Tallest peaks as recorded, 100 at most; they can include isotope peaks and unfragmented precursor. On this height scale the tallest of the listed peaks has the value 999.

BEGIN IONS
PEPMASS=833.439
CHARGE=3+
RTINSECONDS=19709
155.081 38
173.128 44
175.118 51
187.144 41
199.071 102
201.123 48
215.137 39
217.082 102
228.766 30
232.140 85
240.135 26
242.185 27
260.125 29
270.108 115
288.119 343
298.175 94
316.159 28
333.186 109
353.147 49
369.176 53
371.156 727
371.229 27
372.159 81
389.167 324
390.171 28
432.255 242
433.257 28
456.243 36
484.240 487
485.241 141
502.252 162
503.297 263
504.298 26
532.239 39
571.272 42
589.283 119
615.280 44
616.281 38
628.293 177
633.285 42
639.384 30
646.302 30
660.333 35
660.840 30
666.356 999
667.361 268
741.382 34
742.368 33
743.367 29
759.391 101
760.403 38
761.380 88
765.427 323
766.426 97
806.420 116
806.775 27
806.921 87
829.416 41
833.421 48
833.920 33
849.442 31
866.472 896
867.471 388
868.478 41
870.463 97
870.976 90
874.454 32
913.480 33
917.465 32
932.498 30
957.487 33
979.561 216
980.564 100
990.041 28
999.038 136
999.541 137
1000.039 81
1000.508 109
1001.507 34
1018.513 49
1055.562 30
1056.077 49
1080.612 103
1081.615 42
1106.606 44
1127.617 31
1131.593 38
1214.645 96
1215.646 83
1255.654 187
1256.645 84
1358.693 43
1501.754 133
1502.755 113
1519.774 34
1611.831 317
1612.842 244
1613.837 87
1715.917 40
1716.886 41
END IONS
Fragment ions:
| m/z | ion |
|---|---|
| 666.356 | y6 |
| 866.472 | y8 |
| 371.156 | b4-H2O |
| 484.240 | b5-H2O |
| 867.471 | y8 M+1 |
| 288.119 | b3 |
| 389.167 | b4 |
| 765.427 | y7 |
| 1611.831 | y15 |
| 667.361 | y6 M+1 |
| 503.297 | y5 |
| 1612.842 | y15 M+1 |
| 432.255 | y4 |
| 979.561 | y9 |
| 1255.654 | b13 |
| 628.293 | b7-H2O |
| 502.252 | b5 |
| 485.241 | b5-H2O M+1 |
| 999.541 | y19++ M+1 |
| 999.038 | y19++ |
| 1501.754 | b15-H2O |
| 589.283 | b6 |
| 806.420 | y15++ |
| 270.108 | b3-H2O |
| 1502.755 | b15-H2O M+1 |
| 333.186 | y3 |
| 1080.612 | y10 |
| 217.082 | b2 |
| 199.071 | b2-H2O |
| 759.391 | b8 |
| 980.564 | y9 M+1 |
| 766.426 | y7 M+1 |
| 870.463 | y16++ |
| 806.921 | y15++ M+1 |
| 1613.837 | y15 M+2 |
| 232.140 | y2 |
| 372.159 | b4-H2O M+1 |
| 1000.039 | y19++ M+2 |
| 369.176 | internal PGVD |
| 175.118 | y1 |
| 201.123 | internal IS |
| 173.128 | internal IS-CO |
| 1358.693 | y12 |
| 633.285 | internal PGVDYT |
| 1081.615 | y10 M+1 |
| 571.272 | b6-H2O |
| 1716.886 | b17-NH3 |
| 868.478 | y8 M+2 |
| 187.144 | internal TI-CO |
| 215.137 | internal TI |
| 532.239 | internal PGVDY |
| 155.081 | internal PG |
| 1519.774 | b15 |
| 741.382 | b8-H2O |
| 849.442 | y8-NH3 |
| 646.302 | b7 |
| 260.125 | a3 |
| 390.171 | b4 M+1 |
| 433.257 | y4 M+1 |
| 316.159 | y3-NH3 |
| 990.041 | y19-H2O++ |
| 371.229 | internal ISGL |
| 242.185 | internal LK |
| 504.298 | y5 M+1 |
Putative peptide: [Formyl]-STATISGLKPGVDYTITVYAVTGR
Conf.: probable, 85%
Chemical formula: C111H180N28O37; Backbone bonds with an ion: 20 of 23; Organism: Homo sapiens; Measured neutral mass: 2497.295 Da

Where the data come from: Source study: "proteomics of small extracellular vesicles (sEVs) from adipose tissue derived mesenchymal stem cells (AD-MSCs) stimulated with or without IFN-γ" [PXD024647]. Origin (species): Homo sapiens. Sample conditions: strain: adipose tissue-derived mesenchymal stem cells (passage 4); material: small extracellular vesicles from culture supernatant; treatment: interferon gamma pre-conditioning; medium: serum-free advanced DMEM with GlutaMAX; time: 48 h conditioning; extract: ultracentrifugation-enriched small extracellular vesicles, tryptic digest. The peptides result from digestion with trypsin. Source instrument: Q Exactive HF.